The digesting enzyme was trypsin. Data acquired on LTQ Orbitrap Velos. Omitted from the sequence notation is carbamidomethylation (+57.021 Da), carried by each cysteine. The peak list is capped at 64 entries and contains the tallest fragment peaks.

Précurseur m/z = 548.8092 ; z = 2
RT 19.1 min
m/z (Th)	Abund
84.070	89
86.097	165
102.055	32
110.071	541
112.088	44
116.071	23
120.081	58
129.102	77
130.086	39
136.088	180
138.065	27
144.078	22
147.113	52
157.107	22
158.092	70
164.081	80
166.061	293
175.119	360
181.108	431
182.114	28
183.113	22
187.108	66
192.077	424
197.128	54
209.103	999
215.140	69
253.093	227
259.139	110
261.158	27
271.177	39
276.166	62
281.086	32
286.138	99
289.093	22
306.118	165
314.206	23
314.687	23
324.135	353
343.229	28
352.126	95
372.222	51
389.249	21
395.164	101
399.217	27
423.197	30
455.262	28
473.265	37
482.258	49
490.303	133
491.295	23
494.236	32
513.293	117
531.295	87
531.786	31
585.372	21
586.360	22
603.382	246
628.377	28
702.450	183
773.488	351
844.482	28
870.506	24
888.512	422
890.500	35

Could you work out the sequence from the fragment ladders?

For precursor m/z 548.8092 and charge 2+: neutral mass 1095.604 Da.

y-ion ladder, read starting at the C-terminus, from H2O plus a proton (19.018):
y1 175.119: +156.101 = R
y2 276.166: +101.047 = T
y3 389.249: +113.083 = L/I
y4 490.303: +101.054 = T
y5 603.382: +113.079 = L/I
y6 702.450: +99.068 = V
y7 773.488: +71.038 = A
y8 888.512: +115.024 = D
Difference between MH+ and the last y ion: 208.10 = a gap, perhaps A + H

b series, read from the N-terminus, beginning at a proton (1.007):
b2 209.103: +208.096 = a gap, perhaps A + H
b 395.164: +186.061 = a gap, perhaps W, or A + D, or E + G
b 494.236: +99.072 = V

From these steps alone: [208.096]DAVLTLTR. Any L could be I.

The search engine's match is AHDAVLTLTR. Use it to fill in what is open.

The gap of 208.096 is AH, calculated 208.096.
Calculated mass 1095.604 Da; observed 1095.604 Da.

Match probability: 99%
Ions assigned:
175.119,y1
276.166,y2
389.249,y3
490.303,y4
603.382,y5
702.450,y6
773.488,y7
888.512,y8
513.293,y9(2+)
209.103,b2
395.164,b4
494.236,b5
157.107,y1-H2O
158.092,y1-NH3
259.139,y2-NH3
372.222,y3-NH3
585.372,y5-H2O
586.360,y5-NH3
870.506,y8-H2O
306.118,b3-H2O
181.108,a2
197.128,internal-LT-H2O
215.140,internal-LT
253.093,internal-HD
286.138,internal-DAV
314.206,internal-VLT
423.197,internal-HDAV
86.097,imm(L/I)
110.071,imm(H)
112.088,imm(R-NH3)